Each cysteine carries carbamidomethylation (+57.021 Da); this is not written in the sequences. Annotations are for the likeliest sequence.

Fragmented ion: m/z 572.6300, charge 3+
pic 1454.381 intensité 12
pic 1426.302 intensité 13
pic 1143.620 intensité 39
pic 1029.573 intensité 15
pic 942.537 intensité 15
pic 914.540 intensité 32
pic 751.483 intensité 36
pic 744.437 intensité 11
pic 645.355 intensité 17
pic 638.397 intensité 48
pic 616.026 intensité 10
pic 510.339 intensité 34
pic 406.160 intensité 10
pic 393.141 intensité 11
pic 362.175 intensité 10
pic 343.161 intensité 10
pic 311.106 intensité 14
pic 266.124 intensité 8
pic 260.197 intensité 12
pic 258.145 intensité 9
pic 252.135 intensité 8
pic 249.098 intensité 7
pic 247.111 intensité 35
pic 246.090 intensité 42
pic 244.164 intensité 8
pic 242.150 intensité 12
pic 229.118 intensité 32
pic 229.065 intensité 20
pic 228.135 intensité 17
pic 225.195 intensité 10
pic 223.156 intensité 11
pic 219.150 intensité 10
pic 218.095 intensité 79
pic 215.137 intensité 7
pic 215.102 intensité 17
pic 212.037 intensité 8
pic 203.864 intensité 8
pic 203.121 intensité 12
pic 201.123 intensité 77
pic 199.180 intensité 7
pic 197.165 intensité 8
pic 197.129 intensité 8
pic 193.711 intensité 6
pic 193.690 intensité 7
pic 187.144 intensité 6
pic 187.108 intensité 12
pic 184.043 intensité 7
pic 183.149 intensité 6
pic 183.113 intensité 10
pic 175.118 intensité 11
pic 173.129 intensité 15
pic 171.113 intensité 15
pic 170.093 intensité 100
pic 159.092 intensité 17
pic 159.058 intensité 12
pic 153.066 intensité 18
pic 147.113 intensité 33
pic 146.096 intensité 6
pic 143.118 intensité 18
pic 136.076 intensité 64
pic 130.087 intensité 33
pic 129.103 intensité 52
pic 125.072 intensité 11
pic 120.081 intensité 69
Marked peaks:
y1-H2O	129.103
y1-NH3	130.087
imm Y	136.076
y1	147.113
y3^2+	187.144
a2	218.095
b2-NH3	229.065
b2	246.090
y2	260.197
int DLN	343.161
int NDY	393.141
y4	510.339
y5	638.397
y6	751.483
y7	914.540
y8	1029.573
y9	1143.620
Best candidate: NMVDLNDYLQHILK [99%]
Modified residues: none | Molecular formula: C76H122N20O23S | Theoretical neutral mass: 1714.8712 Da | Matched intensity: 42% | Backbone bonds with an ion: 10 of 13 | From protein: Coatomer subunit beta (COPB1, P53618) | Location: 858-871 | Organism: Homo sapiens | Residues whose order the peaks leave open: N1-M2, V3-L5

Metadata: This sample is of Homo sapiens origin. Recorded for this sample: material: colon mucosa biopsy (sigmoid); clinical group: ulcerative colitis (non-inflamed tissue); method: nanoLC C18, Q Exactive Plus, positive DDA, label-free. The fragmentation method was HCD.